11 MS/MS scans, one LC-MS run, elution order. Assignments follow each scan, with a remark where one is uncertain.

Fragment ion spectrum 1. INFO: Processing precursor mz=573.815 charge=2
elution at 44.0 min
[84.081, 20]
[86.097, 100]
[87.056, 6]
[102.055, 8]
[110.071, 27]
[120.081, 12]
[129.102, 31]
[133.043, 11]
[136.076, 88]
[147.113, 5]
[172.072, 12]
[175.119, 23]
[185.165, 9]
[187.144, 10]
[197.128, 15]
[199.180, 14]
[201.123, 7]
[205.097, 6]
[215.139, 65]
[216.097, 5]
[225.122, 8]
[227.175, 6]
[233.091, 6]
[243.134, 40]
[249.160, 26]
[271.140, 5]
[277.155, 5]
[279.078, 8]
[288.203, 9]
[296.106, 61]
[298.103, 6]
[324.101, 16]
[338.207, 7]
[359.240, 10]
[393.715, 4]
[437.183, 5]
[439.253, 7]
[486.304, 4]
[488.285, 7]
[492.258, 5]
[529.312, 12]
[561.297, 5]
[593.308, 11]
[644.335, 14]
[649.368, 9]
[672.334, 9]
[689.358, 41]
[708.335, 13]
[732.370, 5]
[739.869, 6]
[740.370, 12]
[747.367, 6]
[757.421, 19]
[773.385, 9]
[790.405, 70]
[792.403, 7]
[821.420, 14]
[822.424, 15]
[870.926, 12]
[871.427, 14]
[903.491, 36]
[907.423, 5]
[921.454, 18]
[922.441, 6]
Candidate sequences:
1. ELLTNSEALR picked at isotope +1 [0.99]
Annotated peaks:
- 86.097: L/I immonium
- 87.056: N immonium
- 102.055: a1
- 175.119: y1
- 199.180: int LL-CO
- 215.139: a2
- 216.097: int TN
- 225.122: b2-H2O
- 227.175: int LL
- 243.134: b2
- 288.203: y2
- 338.207: b3-H2O
- 359.240: y3
- 439.253: b4-H2O
- 488.285: y4
- 672.334: y6-NH3
- 689.358: y6
- 773.385: y7-NH3
- 790.405: y7
- 903.491: y8

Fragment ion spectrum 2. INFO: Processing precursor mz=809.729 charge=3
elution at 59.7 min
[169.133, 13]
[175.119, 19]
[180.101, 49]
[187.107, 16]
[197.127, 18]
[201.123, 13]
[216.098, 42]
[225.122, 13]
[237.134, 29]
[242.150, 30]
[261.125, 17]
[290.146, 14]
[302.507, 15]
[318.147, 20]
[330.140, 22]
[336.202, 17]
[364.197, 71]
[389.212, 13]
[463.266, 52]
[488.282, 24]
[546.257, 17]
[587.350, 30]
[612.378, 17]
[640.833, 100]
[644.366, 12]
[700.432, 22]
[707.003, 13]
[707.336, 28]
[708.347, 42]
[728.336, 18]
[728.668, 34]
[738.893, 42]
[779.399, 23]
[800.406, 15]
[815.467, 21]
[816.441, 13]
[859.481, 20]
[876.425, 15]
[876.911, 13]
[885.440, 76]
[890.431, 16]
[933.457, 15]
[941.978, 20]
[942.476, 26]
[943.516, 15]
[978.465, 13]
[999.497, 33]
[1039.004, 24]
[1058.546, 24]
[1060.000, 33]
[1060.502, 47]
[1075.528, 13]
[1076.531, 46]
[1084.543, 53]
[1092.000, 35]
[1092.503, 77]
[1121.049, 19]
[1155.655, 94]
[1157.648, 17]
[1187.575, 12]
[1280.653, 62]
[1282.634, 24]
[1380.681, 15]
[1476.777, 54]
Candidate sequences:
1. SVYPSRTDAVYEDQDIVVVRD picked at isotope +1 [0.99]
Annotated peaks:
- 187.107: b2
- 290.146: y2
- 389.212: y3
- 488.282: y4
- 587.350: y5
- 700.432: y6
- 815.467: y7
- 943.516: y8
- 1039.004: y18^2
- 1058.546: y9
- 1060.502: b19-NH3^2
- 1076.531: b10
- 1187.575: y10

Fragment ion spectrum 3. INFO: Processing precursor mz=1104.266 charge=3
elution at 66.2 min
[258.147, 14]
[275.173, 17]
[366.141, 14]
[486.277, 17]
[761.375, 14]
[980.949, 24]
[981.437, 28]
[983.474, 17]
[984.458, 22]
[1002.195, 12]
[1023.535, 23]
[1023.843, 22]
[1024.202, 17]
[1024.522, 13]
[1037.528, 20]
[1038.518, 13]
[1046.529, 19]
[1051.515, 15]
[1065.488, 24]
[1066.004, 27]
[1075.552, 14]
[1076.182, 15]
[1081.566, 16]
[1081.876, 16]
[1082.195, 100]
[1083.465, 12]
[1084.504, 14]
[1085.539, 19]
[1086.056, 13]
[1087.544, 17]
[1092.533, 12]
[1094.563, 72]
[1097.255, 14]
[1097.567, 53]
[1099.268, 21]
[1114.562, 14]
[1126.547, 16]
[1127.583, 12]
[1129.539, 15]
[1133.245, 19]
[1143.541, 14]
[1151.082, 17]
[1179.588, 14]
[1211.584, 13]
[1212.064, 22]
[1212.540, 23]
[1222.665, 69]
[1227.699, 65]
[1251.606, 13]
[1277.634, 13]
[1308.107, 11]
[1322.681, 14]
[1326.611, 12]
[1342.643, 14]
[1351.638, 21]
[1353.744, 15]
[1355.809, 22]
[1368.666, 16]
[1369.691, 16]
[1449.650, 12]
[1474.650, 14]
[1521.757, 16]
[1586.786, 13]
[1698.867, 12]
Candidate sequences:
1. QTTGQSPKDEAPQPLFQVKPEALQISTIQK picked at isotope +3 [0.55]
Annotated peaks:
- 258.147: y2-NH3
- 275.173: y2
- 1097.255: p-H2O^3
- 1097.567: p-NH3^3
- 1143.541: b11
- 1227.699: y11
- 1351.638: b13-NH3
- 1355.809: y12
- 1368.666: b13

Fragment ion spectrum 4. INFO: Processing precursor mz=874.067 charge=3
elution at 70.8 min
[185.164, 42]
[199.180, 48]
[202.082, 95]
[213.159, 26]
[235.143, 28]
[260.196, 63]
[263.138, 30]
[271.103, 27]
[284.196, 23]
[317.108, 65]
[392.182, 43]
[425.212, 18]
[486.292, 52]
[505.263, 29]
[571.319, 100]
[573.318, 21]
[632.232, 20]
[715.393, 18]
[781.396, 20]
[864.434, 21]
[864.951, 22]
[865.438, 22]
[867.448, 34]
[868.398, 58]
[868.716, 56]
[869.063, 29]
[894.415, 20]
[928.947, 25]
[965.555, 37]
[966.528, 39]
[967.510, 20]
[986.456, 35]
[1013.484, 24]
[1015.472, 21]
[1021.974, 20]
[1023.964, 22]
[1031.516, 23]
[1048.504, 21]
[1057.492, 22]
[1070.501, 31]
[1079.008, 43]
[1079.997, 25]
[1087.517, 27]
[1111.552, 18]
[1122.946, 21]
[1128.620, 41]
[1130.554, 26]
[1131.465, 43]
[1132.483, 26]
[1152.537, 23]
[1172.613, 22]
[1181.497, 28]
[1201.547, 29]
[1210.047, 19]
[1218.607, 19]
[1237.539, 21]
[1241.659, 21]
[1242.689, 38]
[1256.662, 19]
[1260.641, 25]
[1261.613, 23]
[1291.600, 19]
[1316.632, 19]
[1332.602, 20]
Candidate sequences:
1. SNDFNADAFKDTGLNENQIEVIK, carrying a calcium ion in place of two protons (+37.947 Da) at an undetermined site [0.90]
Annotated peaks:
- 202.082: b2
- 260.196: y2
- 317.108: b3
- 632.232: b11^2
- 868.398: p-NH3^3
- 928.947: y16^2
- 986.456: y17^2
- 1013.484: y18-NH3^2
- 1021.974: y18^2
- 1070.501: y19-NH3^2
- 1079.008: y19^2
- 1122.946: b20-NH3^2
- 1131.465: b20^2
- 1152.537: y20^2
- 1201.547: y21-NH3^2
- 1210.047: y21^2
- 1237.539: b22^2
- 1256.662: y11

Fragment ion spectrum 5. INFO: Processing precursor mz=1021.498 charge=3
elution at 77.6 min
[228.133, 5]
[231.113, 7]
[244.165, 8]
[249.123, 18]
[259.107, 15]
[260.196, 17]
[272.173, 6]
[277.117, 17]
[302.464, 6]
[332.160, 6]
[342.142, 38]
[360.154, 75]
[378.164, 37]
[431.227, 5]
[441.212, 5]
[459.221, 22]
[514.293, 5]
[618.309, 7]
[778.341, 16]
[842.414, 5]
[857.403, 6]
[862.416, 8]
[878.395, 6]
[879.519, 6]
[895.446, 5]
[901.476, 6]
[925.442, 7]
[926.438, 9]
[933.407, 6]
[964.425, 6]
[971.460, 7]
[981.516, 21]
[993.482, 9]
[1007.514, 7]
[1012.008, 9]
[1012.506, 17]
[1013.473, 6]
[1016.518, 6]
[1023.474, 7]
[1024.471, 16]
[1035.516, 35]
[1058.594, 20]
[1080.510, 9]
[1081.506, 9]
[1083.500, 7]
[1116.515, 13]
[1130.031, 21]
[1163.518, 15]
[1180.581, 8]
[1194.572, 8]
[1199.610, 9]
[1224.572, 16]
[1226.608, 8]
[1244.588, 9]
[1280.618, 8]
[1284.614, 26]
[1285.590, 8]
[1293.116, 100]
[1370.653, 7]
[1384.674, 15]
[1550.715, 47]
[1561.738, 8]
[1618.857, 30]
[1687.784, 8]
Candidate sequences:
1. EFTVPTQVNSASLHPDNSIFVC(cam)GGEDLK picked at isotope +1 [0.99]
Annotated peaks:
- 228.133: int QV
- 249.123: a2
- 259.107: b2-H2O
- 260.196: y2
- 277.117: b2
- 360.154: b3-H2O
- 378.164: b3
- 459.221: b4-H2O
- 618.309: y6
- 778.341: y7
- 862.416: b16^2
- 971.460: y18-NH3^2
- 1016.518: b9
- 1023.474: y19^2
- 1024.471: y9
- 1080.510: y20^2
- 1130.031: y21^2
- 1224.572: y11
- 1244.588: y23^2
- 1284.614: y24-NH3^2
- 1293.116: y24^2
- 1384.674: y26-NH3^2
- 1550.715: y14
- 1687.784: y15

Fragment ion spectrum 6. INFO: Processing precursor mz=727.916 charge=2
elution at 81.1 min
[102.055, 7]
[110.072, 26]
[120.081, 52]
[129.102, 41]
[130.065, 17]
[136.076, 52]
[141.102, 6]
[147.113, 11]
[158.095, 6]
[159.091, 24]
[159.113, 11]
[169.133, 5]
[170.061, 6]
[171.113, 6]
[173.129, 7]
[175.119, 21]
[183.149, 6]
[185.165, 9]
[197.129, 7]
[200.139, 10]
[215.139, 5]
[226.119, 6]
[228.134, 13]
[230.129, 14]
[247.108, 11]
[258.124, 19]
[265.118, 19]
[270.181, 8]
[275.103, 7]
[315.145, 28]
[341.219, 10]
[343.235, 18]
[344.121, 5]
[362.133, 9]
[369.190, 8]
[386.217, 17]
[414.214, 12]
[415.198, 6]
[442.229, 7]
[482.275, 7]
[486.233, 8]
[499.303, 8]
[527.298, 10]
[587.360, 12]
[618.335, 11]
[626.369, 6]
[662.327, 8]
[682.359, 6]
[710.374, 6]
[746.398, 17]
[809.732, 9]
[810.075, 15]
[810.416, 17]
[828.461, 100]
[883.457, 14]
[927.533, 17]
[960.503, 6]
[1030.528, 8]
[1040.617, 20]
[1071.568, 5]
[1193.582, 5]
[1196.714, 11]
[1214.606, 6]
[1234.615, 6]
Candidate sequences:
1. WAGVLVPGSPFPVK picked at isotope +1 [0.99]
Annotated peaks:
- 120.081: F immonium
- 129.102: y1-H2O
- 147.113: y1
- 159.091: W immonium
- 228.134: int AGV
- 230.129: a2
- 258.124: b2
- 270.181: int GVL
- 315.145: b3
- 341.219: int AGVL
- 343.235: y3
- 386.217: a4
- 414.214: b4
- 486.233: int PGSPF
- 499.303: a5
- 527.298: b5
- 587.360: y5
- 626.369: b6
- 828.461: y8
- 927.533: y9
- 1040.617: y10
- 1196.714: y12

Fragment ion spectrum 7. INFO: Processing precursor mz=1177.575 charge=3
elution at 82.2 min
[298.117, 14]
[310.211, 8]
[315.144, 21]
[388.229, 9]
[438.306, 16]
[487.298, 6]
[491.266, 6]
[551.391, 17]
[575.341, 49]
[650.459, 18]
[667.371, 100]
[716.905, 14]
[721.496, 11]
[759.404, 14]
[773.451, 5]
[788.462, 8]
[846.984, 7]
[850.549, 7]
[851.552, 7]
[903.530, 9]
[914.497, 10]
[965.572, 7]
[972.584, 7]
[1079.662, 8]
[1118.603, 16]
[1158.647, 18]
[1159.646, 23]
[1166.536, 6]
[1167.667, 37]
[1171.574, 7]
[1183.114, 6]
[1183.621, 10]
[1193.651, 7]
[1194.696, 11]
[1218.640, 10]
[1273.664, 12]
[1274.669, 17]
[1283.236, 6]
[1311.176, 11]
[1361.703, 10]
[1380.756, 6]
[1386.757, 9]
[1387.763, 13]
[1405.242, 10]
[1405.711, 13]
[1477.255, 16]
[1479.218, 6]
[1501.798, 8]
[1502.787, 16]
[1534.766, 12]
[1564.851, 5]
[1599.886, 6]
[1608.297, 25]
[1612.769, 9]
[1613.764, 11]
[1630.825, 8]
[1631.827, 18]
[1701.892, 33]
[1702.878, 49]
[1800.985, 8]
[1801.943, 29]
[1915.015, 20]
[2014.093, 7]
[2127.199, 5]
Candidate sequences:
1. WQFDGSSTGQAEGGNSDIFLVPAAIYKDPFRR picked at isotope +1 [0.99]
Annotated peaks:
- 298.117: b2-NH3
- 310.211: int LVP
- 315.144: b2
- 491.266: y7^2
- 575.341: y4
- 667.371: y11^2
- 716.905: y12^2
- 773.451: y13^2
- 846.984: y14^2
- 903.530: y15^2
- 1118.603: y20^2
- 1171.574: p-NH3^3
- 1183.114: y21^2
- 1183.621: y21^2 isotope
- 1218.640: y22^2
- 1273.664: y23-H2O^2
- 1311.176: y24^2
- 1361.703: y25^2
- 1405.242: y26^2
- 1477.255: y28^2
- 1534.766: y29^2
- 1608.297: y30^2

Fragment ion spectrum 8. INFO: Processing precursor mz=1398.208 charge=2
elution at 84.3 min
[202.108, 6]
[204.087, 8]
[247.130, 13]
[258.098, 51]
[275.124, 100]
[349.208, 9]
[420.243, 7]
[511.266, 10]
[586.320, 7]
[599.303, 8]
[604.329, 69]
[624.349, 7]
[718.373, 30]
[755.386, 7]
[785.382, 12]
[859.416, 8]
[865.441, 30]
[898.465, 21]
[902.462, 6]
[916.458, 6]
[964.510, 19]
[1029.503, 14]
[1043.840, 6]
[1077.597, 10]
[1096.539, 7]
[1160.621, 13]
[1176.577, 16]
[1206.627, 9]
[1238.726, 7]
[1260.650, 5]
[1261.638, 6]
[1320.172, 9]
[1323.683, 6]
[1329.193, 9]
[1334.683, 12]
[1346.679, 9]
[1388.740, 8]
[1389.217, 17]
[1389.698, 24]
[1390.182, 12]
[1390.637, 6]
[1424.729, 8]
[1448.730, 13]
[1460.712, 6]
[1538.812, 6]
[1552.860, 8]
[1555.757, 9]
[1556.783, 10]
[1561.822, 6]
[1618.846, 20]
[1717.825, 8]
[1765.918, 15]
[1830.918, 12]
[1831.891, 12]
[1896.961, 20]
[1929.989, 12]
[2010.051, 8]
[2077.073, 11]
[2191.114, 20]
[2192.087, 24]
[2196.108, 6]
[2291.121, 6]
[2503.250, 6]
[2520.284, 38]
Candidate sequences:
1. HHPLNWIMFGLNGAEIVFNPSATTK picked at isotope +1 [0.99]
Annotated peaks:
- 247.130: a2
- 275.124: b2
- 349.208: y3
- 420.243: y4
- 511.266: int PLNW
- 586.320: y6-H2O
- 599.303: b5
- 604.329: y6
- 624.349: int PLNWI
- 718.373: y7
- 755.386: int PLNWIM
- 785.382: b6
- 859.416: b15^2
- 865.441: y8
- 898.465: b7
- 964.510: y9
- 1029.503: b8
- 1077.597: y10
- 1176.577: b9
- 1206.627: y11
- 1260.650: y23^2
- 1320.172: y24-H2O^2
- 1329.193: y24^2
- 1334.683: y13
- 1346.679: b11
- 1389.217: p-NH3^2
- 1448.730: y14
- 1460.712: b12
- 1561.822: y15
- 1618.846: y16
- 1717.825: b15
- 1765.918: y17
- 1830.918: b16
- 1896.961: y18
- 1929.989: b17
- 2010.051: y19
- 2077.073: b18
- 2191.114: b19
- 2196.108: y20
- 2503.250: y23-NH3
- 2520.284: y23

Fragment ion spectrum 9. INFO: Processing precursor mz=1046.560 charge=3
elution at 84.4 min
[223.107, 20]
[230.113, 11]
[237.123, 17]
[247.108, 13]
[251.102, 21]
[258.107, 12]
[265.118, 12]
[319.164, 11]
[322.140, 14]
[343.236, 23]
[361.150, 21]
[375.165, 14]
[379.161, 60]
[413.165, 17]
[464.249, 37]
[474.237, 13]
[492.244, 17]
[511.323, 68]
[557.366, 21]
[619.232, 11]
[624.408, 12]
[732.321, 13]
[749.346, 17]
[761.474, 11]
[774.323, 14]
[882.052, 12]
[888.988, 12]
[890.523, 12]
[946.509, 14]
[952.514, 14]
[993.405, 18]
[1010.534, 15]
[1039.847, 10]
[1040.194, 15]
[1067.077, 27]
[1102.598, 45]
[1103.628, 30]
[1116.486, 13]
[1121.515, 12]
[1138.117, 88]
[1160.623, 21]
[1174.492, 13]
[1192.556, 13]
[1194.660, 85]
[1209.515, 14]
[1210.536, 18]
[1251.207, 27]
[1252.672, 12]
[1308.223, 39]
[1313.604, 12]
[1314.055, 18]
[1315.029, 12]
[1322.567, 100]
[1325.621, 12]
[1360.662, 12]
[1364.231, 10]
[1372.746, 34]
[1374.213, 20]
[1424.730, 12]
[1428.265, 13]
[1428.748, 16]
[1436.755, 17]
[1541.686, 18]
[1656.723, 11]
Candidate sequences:
1. YTQENLLAALQDRLNEFNIEHLPAPVK picked at isotope +1 [0.99]
Annotated peaks:
- 230.113: int TQ
- 237.123: a2
- 247.108: b2-H2O
- 258.107: int QE
- 265.118: b2
- 343.236: y3
- 375.165: b3-H2O
- 511.323: y5
- 619.232: b5-NH3
- 624.408: y6
- 732.321: b6-NH3
- 749.346: b6
- 761.474: y7
- 888.988: y15^2
- 890.523: y8
- 946.509: y16^2
- 1010.534: y17^2
- 1067.077: y18^2
- 1102.598: y19^2
- 1138.117: y20^2
- 1194.660: y21^2
- 1251.207: y22^2
- 1308.223: y23^2
- 1360.662: b12
- 1364.231: y24-NH3^2
- 1372.746: y24^2
- 1428.265: y25-NH3^2
- 1436.755: y25^2

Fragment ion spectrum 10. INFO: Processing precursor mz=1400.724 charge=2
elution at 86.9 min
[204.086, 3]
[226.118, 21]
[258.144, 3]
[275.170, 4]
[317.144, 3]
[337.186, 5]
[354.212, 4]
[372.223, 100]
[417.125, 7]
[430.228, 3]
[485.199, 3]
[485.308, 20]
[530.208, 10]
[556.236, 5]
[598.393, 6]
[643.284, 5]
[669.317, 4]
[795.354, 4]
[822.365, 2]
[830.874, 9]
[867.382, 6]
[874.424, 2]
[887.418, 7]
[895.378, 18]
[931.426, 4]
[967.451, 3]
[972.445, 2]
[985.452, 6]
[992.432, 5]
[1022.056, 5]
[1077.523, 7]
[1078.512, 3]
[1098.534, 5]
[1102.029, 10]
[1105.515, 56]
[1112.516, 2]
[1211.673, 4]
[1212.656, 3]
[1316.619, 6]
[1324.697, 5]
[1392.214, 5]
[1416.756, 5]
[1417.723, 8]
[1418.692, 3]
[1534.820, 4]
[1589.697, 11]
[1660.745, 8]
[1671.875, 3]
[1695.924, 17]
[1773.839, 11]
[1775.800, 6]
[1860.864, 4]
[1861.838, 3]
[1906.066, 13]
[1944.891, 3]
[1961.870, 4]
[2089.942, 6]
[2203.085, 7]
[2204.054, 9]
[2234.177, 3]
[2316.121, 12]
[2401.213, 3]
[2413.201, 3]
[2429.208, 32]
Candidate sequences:
1. C(pyrocam)IC(cam)LLDHPIPNTGDALSTQIIIPQK [0.75]
Annotated peaks:
- 226.118: int PQ
- 258.144: y2-NH3
- 275.170: y2
- 317.144: int STQ
- 354.212: y3-H2O
- 372.223: y3
- 417.125: b3
- 430.228: int LSTQ
- 485.199: int PNTGD
- 485.308: y4
- 530.208: b4
- 556.236: int PNTGDA
- 598.393: y5
- 643.284: b5
- 795.354: b14^2
- 822.365: b15-NH3^2
- 830.874: b15^2
- 867.382: a7
- 887.418: b16^2
- 895.378: b7
- 972.445: b18-H2O^2
- 992.432: b8
- 1022.056: y19^2
- 1077.523: a9
- 1102.029: b20^2
- 1105.515: b9
- 1316.619: b11
- 1392.214: p-NH3^2
- 1589.697: b14
- 1660.745: b15
- 1695.924: y16
- 1773.839: b16
- 1860.864: b17
- 1906.066: y18
- 1944.891: b18-NH3
- 2089.942: b19
- 2316.121: b21
- 2401.213: a22
- 2429.208: b22

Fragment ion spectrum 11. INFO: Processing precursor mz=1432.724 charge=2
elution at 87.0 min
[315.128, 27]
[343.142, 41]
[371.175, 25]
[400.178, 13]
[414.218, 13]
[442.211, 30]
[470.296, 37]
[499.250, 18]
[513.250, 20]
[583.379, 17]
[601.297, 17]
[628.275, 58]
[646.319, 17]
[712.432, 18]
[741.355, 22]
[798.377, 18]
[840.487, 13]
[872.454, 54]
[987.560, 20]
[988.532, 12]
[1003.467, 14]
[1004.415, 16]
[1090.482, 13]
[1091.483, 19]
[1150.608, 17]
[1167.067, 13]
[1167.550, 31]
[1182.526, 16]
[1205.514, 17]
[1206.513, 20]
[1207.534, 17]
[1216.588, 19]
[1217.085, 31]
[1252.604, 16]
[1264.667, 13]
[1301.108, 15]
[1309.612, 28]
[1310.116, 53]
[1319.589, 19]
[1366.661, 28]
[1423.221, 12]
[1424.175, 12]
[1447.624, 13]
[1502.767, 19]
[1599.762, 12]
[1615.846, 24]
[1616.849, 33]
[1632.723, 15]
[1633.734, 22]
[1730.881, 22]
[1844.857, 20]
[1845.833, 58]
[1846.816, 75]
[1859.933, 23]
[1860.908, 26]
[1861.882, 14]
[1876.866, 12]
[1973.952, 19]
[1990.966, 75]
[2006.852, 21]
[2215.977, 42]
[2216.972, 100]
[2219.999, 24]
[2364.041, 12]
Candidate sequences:
1. ILKDIEQFYNTHIDEMPMN(deam)VADLI picked at isotope +1 [0.85]
Annotated peaks:
- 470.296: b4
- 583.379: b5
- 712.432: b6
- 840.487: b7
- 987.560: b8
- 1003.467: y17-H2O^2
- 1150.608: b9
- 1167.550: b19^2
- 1217.085: b20^2
- 1252.604: b21^2
- 1264.667: b10
- 1301.108: b22-H2O^2
- 1310.116: b22^2
- 1366.661: b23^2
- 1423.221: p-H2O^2
- 1502.767: b12
- 1599.762: y14
- 1615.846: b13
- 1616.849: b13 isotope
- 1730.881: b14
- 1859.933: b15
- 1876.866: y16
- 1973.952: b16-NH3
- 1990.966: b16

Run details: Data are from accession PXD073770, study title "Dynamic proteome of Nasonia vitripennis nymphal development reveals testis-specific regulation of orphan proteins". Sample from Nasonia vitripennis. Peptides were generated by digestion with trypsin. The instrument was Q Exactive HF.